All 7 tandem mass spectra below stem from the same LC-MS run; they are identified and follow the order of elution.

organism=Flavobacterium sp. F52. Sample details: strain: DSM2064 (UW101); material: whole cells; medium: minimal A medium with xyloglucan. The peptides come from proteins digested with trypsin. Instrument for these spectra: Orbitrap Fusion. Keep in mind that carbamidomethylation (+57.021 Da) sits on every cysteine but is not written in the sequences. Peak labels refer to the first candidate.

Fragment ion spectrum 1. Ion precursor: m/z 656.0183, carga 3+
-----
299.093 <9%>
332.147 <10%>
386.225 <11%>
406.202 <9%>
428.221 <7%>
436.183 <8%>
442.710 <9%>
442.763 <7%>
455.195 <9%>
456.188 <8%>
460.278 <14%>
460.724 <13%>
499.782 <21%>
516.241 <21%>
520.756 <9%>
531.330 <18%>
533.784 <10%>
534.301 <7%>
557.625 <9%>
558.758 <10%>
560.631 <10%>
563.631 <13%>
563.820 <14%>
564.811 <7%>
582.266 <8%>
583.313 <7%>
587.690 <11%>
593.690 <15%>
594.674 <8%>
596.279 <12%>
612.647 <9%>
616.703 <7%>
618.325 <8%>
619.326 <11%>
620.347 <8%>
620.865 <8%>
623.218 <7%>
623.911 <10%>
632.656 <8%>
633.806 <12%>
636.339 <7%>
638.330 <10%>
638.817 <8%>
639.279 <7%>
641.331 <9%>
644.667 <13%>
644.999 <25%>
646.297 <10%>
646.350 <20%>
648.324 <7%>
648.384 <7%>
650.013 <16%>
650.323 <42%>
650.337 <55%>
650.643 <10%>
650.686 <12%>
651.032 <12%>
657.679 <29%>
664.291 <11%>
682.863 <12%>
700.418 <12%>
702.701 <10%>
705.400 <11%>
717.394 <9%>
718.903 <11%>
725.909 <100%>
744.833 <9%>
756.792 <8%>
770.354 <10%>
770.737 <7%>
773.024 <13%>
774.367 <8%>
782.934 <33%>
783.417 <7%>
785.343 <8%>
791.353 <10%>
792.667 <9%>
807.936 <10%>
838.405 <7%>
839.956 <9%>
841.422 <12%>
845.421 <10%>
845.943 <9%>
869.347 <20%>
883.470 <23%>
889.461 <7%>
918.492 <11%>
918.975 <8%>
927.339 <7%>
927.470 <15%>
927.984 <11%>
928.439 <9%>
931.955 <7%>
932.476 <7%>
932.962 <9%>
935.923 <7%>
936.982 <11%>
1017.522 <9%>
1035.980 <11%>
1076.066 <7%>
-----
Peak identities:
y12 2+	725.909
precursor-NH3 3+	650.337
y13 2+	782.934
y15 2+	883.470
y8 2+	499.782
b5	516.241
precursor-H2O 3+	650.013
y9 2+	563.820
b6-NH3	596.279
y6 2+	386.225
y12-NH3 2+	717.394
y14 2+	839.956
y16 3+	618.325
y7 2+	442.763
Putative peptide: LSSNNPNLQNIPIRTER
Probability: 99%
Could also be: none in contention
Mods: none
Matched intensity: 27%
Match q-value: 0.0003
Precursor neutral mass: 1965.033 Da

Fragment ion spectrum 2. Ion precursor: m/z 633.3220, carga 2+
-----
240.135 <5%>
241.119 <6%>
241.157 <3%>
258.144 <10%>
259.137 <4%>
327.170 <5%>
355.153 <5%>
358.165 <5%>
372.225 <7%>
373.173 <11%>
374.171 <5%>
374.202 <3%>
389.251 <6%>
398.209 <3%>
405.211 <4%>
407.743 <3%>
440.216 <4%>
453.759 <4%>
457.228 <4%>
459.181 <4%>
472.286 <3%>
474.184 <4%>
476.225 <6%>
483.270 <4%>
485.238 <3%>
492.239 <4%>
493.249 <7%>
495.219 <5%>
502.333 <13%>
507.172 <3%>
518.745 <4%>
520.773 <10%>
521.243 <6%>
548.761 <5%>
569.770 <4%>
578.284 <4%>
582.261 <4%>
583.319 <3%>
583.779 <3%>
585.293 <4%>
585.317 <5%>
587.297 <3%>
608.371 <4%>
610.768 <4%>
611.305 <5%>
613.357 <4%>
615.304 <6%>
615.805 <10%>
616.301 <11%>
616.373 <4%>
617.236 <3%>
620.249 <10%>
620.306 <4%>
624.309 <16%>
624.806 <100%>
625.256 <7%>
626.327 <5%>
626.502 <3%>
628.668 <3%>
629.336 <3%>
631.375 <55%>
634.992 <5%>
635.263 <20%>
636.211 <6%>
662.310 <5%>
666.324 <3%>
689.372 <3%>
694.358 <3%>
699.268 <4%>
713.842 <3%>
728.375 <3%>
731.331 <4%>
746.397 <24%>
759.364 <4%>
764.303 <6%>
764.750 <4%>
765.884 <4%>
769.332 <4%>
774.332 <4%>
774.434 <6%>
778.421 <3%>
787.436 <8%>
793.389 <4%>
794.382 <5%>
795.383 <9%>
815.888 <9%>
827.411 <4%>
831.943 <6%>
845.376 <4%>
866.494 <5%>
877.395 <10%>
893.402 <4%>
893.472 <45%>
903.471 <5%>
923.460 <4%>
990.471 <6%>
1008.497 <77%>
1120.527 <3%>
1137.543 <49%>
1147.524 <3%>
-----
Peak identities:
precursor-NH3 2+	624.806
y8	1008.497
y5	631.375
y9	1137.543
y7	893.472
y6	746.397
b5	635.263
precursor-H2O 2+	624.309
y4	502.333
b3	373.173
b7	877.395
b2	258.144
y3-NH3	372.225
b8	990.471
b2-NH3	241.119
b6	764.303
y3	389.251
b2-H2O	240.135
y2-NH3	259.137
y5-H2O	613.357
int EDFD	507.172
y9-NH3	1120.527
Putative peptide: KEDFDELLTR
Probability: 99%
Could also be: none in contention
Mods: none
Matched intensity: 57%
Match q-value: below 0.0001
Precursor neutral mass: 1264.629 Da

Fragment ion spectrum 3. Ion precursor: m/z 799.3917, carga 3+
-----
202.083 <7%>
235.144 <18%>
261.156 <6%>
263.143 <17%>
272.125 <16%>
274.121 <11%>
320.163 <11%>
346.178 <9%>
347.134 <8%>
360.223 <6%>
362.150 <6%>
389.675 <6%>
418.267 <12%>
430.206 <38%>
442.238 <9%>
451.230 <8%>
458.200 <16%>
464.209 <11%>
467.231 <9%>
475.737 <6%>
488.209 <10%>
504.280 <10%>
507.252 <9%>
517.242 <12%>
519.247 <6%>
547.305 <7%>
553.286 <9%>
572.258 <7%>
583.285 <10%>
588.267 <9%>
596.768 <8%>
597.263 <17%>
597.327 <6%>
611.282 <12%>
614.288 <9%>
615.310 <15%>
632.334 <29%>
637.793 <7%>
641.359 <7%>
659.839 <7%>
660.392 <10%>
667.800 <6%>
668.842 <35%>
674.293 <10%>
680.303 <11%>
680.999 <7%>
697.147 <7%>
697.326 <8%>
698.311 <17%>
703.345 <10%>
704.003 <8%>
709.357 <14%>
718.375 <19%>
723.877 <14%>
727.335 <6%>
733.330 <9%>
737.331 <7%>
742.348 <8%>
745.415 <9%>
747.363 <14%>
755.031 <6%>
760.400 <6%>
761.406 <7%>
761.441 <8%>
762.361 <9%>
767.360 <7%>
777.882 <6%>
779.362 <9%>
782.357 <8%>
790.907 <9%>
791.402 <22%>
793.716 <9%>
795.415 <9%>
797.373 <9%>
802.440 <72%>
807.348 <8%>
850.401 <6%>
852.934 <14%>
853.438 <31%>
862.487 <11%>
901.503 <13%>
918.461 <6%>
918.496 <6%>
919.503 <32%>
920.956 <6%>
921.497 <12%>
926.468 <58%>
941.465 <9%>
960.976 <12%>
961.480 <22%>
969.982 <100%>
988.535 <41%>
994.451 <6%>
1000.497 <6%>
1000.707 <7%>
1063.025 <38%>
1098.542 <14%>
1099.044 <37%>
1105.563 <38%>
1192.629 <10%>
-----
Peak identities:
y19 2+	969.982
y18 2+	926.468
y20 2+	1063.025
y11	1105.563
a4	430.206
y9	919.503
y19-NH3 2+	961.480
b4	458.200
b3	272.125
y21 2+	1098.542
y17 2+	852.934
y9-H2O	901.503
y4	418.267
y19-H2O 2+	960.976
y8	862.487
y6	660.392
b6-H2O	674.293
y16 2+	795.415
y11 2+	553.286
precursor-NH3 3+	793.716
b11 2+	596.768
y7	761.441
y5	547.305
b12-NH3 2+	637.793
Putative peptide: AEAWSFDADKAVGEGTTLEALSK
Probability: 99%
Could also be: none in contention
Mods: none
Matched intensity: 36%
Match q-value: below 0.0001
Precursor neutral mass: 2395.153 Da
Further peaks fit a co-eluting peptide: YVGSGFSVGLQGSVNK, charge 2, m/z 799.91; its peaks: y2 261.156, y3 360.223, b6 611.282, y6 632.334, b7 698.311, y7 745.415, y8 802.440, y10 988.535, y12 1192.629

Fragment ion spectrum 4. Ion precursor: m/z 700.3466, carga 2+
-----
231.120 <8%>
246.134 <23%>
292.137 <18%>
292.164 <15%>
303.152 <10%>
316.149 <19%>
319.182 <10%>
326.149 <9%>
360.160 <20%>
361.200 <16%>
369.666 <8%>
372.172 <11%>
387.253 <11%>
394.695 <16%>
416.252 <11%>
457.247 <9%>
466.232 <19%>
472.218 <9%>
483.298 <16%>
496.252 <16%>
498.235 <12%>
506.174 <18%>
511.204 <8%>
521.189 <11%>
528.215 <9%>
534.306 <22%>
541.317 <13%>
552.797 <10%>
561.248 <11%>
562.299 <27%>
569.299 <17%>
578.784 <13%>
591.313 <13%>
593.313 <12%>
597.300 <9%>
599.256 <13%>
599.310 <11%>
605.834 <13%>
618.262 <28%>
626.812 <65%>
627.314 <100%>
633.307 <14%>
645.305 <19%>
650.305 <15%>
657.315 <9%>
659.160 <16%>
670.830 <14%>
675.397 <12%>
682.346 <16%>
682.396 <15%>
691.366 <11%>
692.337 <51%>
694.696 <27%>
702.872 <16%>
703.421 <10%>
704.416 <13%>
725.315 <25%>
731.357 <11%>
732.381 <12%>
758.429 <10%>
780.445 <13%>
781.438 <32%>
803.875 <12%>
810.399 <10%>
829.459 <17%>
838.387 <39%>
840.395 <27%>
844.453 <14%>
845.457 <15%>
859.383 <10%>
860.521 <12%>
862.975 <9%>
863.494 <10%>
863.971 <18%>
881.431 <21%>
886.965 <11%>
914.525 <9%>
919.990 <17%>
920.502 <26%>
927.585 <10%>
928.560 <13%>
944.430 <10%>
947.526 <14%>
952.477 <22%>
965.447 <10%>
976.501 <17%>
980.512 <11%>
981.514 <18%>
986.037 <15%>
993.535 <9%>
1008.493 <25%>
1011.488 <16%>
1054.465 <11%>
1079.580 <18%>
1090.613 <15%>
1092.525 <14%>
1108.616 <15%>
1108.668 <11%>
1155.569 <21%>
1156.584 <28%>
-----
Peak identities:
y11 2+ isotope	627.314
y11 2+	626.812
y7	838.387
b5	562.299
y9	1008.493
y6	725.315
a5	534.306
y10	1155.569
y2-H2O	292.164
b6	675.397
Putative peptide: FPFGLIQGDDYK
Probability: 90%
Could also be: none in contention
Mods: none
Matched intensity: 21%
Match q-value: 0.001
Precursor neutral mass: 1398.679 Da

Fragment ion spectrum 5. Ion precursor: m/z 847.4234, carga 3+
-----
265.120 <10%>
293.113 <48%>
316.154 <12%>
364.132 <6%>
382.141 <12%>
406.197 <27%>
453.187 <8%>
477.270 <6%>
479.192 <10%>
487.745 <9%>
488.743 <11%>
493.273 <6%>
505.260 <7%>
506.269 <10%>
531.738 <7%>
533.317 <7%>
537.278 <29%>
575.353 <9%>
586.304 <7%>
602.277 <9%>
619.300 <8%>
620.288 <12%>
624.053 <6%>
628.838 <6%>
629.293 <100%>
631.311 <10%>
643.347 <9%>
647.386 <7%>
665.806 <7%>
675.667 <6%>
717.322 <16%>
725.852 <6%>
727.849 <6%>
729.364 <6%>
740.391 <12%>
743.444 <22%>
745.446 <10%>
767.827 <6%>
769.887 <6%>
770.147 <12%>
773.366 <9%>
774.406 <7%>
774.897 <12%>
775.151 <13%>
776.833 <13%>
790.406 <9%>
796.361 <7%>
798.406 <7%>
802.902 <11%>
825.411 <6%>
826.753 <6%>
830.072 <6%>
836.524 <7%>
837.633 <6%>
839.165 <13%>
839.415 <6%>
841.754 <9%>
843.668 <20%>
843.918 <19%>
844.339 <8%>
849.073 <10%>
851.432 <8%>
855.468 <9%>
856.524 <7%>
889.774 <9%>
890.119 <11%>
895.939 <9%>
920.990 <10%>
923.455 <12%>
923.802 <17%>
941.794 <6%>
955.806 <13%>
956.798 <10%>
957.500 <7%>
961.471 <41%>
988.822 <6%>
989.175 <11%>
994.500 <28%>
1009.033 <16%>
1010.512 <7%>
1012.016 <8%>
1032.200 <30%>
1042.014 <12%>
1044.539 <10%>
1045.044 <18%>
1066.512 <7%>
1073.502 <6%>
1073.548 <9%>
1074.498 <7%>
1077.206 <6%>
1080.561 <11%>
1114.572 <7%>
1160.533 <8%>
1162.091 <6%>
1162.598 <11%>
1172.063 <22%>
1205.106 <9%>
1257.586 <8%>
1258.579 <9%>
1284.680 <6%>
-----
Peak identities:
y10 2+	629.293
b10 2+	537.278
y14-NH3 2+	843.918
y18 2+ isotope	1045.044
y5	717.322
y17 2+	1009.033
y10-H2O 2+	620.288
y13-H2O 2+	774.897
b3	382.141
b19-NH3 2+	1042.014
y18 2+	1044.539
y15 2+	895.939
y10 isotope	1258.579
precursor-NH3 3+	841.754
b10	1073.548
y21 2+	1205.106
b9 2+	487.745
y9	1160.533
b6-H2O	619.300
y10	1257.586
b4	453.187
y8 isotope	1074.498
b3-H2O	364.132
y12-NH3 2+	725.852
y8	1073.502
Putative peptide: MSYAALLSHVPIPSENIFEMYK
Probability: 99%
Could also be: none in contention
Mods: none
Matched intensity: 31%
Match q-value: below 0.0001
Precursor neutral mass: 2539.248 Da

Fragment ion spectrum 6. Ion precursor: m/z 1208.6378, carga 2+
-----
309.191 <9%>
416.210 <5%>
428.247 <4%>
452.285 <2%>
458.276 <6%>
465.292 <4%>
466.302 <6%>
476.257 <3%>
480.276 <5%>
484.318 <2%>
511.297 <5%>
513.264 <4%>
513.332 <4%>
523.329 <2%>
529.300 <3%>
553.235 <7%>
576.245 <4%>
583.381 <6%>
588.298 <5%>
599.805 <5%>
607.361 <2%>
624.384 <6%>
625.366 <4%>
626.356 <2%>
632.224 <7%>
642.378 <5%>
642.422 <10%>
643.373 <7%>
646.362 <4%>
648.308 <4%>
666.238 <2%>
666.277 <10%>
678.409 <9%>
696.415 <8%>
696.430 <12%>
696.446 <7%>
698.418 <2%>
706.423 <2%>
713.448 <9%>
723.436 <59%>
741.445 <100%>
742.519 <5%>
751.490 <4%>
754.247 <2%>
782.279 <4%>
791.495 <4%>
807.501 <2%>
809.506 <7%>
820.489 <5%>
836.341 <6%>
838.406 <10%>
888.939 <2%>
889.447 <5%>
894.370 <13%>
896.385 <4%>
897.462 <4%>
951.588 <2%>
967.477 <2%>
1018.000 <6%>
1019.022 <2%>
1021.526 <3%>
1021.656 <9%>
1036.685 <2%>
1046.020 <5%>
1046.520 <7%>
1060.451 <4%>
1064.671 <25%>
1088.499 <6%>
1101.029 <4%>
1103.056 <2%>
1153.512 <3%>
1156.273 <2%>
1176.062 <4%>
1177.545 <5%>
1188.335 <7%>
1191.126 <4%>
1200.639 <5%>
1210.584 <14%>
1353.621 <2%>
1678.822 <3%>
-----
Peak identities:
b8	741.445
b8-H2O	723.436
b11	1064.671
y7	894.370
y5	666.277
y14 2+	838.406
y19 2+ isotope	1046.520
b7-H2O	624.384
b5-H2O	466.302
b7	642.378
y19 2+	1046.020
b9-H2O	820.489
b5	484.318
b6-H2O	523.329
b10	951.588
Putative peptide: LVLGTGTVPILPDFVDLNEM(ox)EK
Probability: 90%
Could also be: none in contention
Mods: oxidation on M20
Matched intensity: 45%
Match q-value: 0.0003
Precursor neutral mass: 2415.261 Da

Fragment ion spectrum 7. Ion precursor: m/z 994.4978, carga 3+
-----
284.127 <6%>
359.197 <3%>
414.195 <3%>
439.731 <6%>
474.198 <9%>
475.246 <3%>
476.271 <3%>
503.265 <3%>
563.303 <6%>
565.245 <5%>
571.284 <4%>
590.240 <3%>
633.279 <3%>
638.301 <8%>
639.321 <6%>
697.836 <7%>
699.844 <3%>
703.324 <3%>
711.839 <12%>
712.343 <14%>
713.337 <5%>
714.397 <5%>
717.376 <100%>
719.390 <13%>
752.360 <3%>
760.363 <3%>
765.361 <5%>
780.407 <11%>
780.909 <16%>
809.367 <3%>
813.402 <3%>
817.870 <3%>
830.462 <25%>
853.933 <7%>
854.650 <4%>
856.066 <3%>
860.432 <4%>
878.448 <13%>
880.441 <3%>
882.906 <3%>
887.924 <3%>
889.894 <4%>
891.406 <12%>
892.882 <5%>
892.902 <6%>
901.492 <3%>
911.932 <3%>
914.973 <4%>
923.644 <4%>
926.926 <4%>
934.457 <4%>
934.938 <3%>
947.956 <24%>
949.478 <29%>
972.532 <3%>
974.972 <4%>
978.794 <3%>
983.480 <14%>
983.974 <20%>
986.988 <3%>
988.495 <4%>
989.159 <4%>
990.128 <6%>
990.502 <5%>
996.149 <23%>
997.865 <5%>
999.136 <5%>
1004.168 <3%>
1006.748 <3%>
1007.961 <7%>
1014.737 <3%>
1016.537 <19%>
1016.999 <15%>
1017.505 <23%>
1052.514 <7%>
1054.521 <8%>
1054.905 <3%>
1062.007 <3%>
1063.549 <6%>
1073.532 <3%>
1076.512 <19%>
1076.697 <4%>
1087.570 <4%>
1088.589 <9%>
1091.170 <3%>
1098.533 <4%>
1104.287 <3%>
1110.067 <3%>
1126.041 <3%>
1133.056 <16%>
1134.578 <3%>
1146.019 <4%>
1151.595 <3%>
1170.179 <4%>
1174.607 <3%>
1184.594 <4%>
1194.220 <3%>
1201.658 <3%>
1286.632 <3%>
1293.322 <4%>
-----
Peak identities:
y7	717.376
b9	949.478
y8	830.462
b17 2+	947.956
y18 2+ isotope	1017.505
b18 2+ isotope	983.974
b19 2+	1076.512
y9	1016.537
b20 2+	1133.056
y14 2+ isotope	780.909
y18 2+	1016.999
b18 2+	983.480
b13 2+ isotope	712.343
b8	878.448
b13 2+	711.839
b16 2+	891.406
y14 2+	780.407
int PNDF	474.198
b12 2+	638.301
y15 2+	853.933
y19 2+	1052.514
b8 2+	439.731
y5	563.303
b7	765.361
b5	565.245
b8-H2O	860.432
y10	1087.570
precursor-H2O 3+	988.495
b18-NH3 2+	974.972
b16-NH3 2+	882.906
y4	476.271
b13-NH3 2+	703.324
b9 2+	475.246
b15 2+	817.870
b14 2+	760.363
b15-NH3 2+	809.367
y7 2+	359.197
Putative peptide: NNHQATVIAPNDFPDFLAWLPGSETVK
Probability: 99%
Could also be: none in contention
Mods: none
Matched intensity: 63%
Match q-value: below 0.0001
Precursor neutral mass: 2980.472 Da